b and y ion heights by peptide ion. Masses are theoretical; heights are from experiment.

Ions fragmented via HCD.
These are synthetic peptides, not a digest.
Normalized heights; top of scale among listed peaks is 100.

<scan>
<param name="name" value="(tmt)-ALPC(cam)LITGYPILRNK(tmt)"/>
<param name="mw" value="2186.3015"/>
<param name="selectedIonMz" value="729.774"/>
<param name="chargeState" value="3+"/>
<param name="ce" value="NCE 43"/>
<mz>301.207 414.291 671.375 784.459 490.319 376.276 969.641 887.516 1290.773 485.324 1189.725 645.890 595.366 759.504 897.543 702.432 838.990 1055.612 1403.857 511.344 566.856 758.974 1132.704 1516.941 380.256 944.058 998.591</mz>
<relInt>100 57 20 15 13 12 12 10 10 8 6 5 4 4 4 3 3 3 3 2 2 2 2 2 1 1 1</relInt>
<annotation>"b1" "b2" "b4" "b5" "y2" "y1" "y6" "y13++" "y9" "y6++" "y8" "y9++" "y8++" "y4" "b6" "y10++" "y12++" "b8" "y10" "b3" "y7++" "y11++" "y7" "y11" "y4++" "y14++" "b7"</annotation>
</scan>

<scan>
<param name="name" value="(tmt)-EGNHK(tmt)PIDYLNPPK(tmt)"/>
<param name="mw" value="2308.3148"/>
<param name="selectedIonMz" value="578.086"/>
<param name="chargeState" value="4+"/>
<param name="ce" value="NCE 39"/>
<mz>512.801 473.328 675.383 450.591 570.381 376.276 285.694 342.203 756.914 530.277 237.168 504.945 870.478 334.172 684.424 813.456 412.248 617.869 667.336 359.213 374.554 561.327 416.234 580.654 1024.594</mz>
<relInt>100 83 60 49 45 41 33 19 16 12 11 10 10 8 8 7 6 4 4 3 3 3 2 2 1</relInt>
<annotation>"b5++" "y2" "b8++" "b8+++" "y3" "y1" "y3++" "b5+++" "b9++" "b3" "y2++" "b9+++" "b11++" "b4++" "y4" "b10++" "b7+++" "b7++" "b4" "b1" "b6+++" "b6++" "b2" "b11+++" "b5"</annotation>
</scan>

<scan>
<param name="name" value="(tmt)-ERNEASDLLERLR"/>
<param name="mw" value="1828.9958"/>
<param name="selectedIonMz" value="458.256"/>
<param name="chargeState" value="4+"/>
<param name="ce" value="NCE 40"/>
<mz>516.251 400.261 501.291 175.119 222.656 536.809 572.793 379.703 258.161 288.203 359.213 457.775 343.719 601.330 287.177 315.182 415.222 514.941 658.352 1031.495 444.304 491.271 552.635 629.335 686.431</mz>
<relInt>100 49 19 18 10 10 10 9 7 7 7 7 4 4 3 3 3 3 3 3 2 2 2 2 2</relInt>
<annotation>"b7++" "y6++" "y8++" "y1" "y3++" "y9++" "b8++" "b4++" "b2++" "y2" "b1" "y7++" "y5++" "y10++" "y4++" "b3++" "b5++" "b11+++" "y11++" "b7" "y3" "y12+++" "b12+++" "b9++" "y5"</annotation>
</scan>

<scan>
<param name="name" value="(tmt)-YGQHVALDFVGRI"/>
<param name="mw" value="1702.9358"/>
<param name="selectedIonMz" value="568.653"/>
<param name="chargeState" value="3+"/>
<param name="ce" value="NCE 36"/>
<mz>358.190 578.314 890.509 407.724 715.372 591.361 706.388 443.243 819.472 989.578 557.298 450.255 444.293 345.224 393.234 630.832 132.102 288.203 499.785</mz>
<relInt>100 98 52 29 28 27 27 23 20 10 9 6 5 4 2 2 1 1 1</relInt>
<annotation>"b4++" "b3" "y8" "b5++" "b4" "y5" "y6" "b6++" "y7" "y9" "b8++" "b2" "y4" "y3" "b1" "b9++" "y1" "y2" "b7++"</annotation>
</scan>

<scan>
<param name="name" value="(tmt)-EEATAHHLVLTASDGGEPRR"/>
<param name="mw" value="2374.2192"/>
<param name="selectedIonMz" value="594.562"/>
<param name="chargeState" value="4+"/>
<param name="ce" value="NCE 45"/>
<mz>175.119 731.377 660.340 868.436 336.183 559.292 503.251 488.255 214.640 359.213 428.273 671.358 579.797 629.331 331.220 523.255 559.793 685.873 434.722 609.327 1045.502 472.731 786.385 944.454</mz>
<relInt>100 98 80 59 57 44 32 31 27 23 22 19 17 14 13 12 10 10 9 9 8 7 6 5</relInt>
<annotation>"y1" "b5" "b4" "b6" "y6++" "b3" "b7++" "b2" "y3++" "b1" "y3" "y6" "y11++" "y12++" "y2" "y10++" "b8++" "y13++" "b6++" "b9++" "y10" "y9++" "y7" "y9"</annotation>
</scan>

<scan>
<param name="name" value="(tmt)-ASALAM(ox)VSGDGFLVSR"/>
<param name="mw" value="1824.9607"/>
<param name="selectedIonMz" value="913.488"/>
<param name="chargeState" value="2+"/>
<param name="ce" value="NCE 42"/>
<mz>678.393 459.276 572.361 388.239 643.398 301.207 175.119 262.151 850.442 937.474 361.219 474.303 790.433 1036.542 621.372 793.420 889.501 1148.582</mz>
<relInt>100 71 51 50 44 38 34 11 8 7 6 6 6 6 3 3 2 1</relInt>
<annotation>"y6" "b3" "b4" "b2" "b5" "b1" "y1" "y2" "y8" "y9" "y3" "y4" "b6" "y10" "y5" "y7" "b7" "b10"</annotation>
</scan>

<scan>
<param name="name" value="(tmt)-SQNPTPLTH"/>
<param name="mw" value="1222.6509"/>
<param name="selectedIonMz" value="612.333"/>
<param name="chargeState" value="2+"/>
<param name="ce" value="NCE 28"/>
<mz>757.404 156.077 1068.589 467.261 967.541 257.124 559.304 370.208 665.362 445.261 656.357 317.202 568.309 779.405</mz>
<relInt>100 80 68 55 51 47 30 12 6 5 4 2 2 1</relInt>
<annotation>"b5" "y1" "b8" "y4" "b7" "y2" "b3" "y3" "y6" "b2" "b4" "b1" "y5" "y7"</annotation>
</scan>

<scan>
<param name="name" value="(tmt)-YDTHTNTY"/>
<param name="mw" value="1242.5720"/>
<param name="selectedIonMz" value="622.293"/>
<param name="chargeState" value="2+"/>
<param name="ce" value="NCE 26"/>
<mz>531.756 481.232 746.367 508.260 424.211 847.415 609.308 373.687 736.326 283.129 397.172 498.219 182.081 961.458 635.278</mz>
<relInt>100 90 56 53 35 35 19 18 17 13 7 6 5 5 4</relInt>
<annotation>"b7++" "b6++" "b4" "b2" "b5++" "b5" "b3" "b4++" "y6" "y2" "y3" "y4" "y1" "b6" "y5"</annotation>
</scan>

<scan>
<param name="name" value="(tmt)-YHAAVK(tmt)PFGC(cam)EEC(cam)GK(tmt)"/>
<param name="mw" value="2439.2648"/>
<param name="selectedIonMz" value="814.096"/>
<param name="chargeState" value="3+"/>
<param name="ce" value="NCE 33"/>
<mz>564.850 393.234 1312.586 1024.526 955.997 920.479 835.426 530.292 672.367 601.330 593.328 771.435 686.911 722.370 1068.465 884.960 433.297 656.797 376.276 851.413 859.958 715.421 1128.693 924.479 1011.444 795.437 613.377 1004.495 1033.005 1215.534</mz>
<relInt>100 54 43 38 36 34 33 32 28 27 24 24 18 18 18 17 16 13 12 10 9 8 8 7 6 4 3 3 3 3</relInt>
<annotation>"b6++" "b1" "y9" "y14++" "y13++" "y12++" "y10++" "b2" "b4" "b3" "y3" "b5" "b8++" "y4" "y7" "y11++" "y2" "y9++" "y1" "y5" "b11++" "b9++" "b6" "b12++" "y6" "b10++" "b7++" "b13++" "b14++" "y8"</annotation>
</scan>

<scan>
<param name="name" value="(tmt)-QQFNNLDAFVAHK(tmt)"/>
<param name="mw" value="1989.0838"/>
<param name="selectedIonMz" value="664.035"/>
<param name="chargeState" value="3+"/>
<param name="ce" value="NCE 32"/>
<mz>584.372 513.335 376.276 1160.590 257.171 683.440 861.442 292.690 1089.553 120.081 451.276 633.356 747.399 486.287 1307.658 342.224 830.509 1016.573 415.758 901.546 974.526 358.229 1477.764 1406.727 508.790 816.938 807.915 1129.657 565.332 752.909</mz>
<relInt>100 83 58 46 43 42 40 34 34 31 23 23 23 22 20 18 17 16 13 11 11 10 8 7 4 4 3 2 1 1</relInt>
<annotation>"y3" "y2" "y1" "b8" "y2++" "y4" "b5" "y3++" "b7" "imm. F" "y6++" "b3" "b4" "b2" "b9" "y4++" "y5" "y7" "y5++" "y6" "b6" "b1" "b11" "b10" "y7++" "y12++" "b12++" "y8" "y8++" "y11++"</annotation>
</scan>

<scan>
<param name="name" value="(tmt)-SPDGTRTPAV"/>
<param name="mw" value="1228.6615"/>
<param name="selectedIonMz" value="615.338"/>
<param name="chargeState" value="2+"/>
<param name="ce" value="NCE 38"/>
<mz>701.394 529.282 317.202 913.474 422.230 286.176 472.754 556.799 687.351 586.303 387.224 816.421 189.123 843.452 457.241 644.373</mz>
<relInt>100 84 77 50 46 40 21 16 10 9 8 5 4 3 2 2</relInt>
<annotation>"y7" "b3" "b1" "y9" "b6++" "y3" "b7++" "b9++" "b5" "b4" "y4" "y8" "y2" "b6" "y9++" "y6"</annotation>
</scan>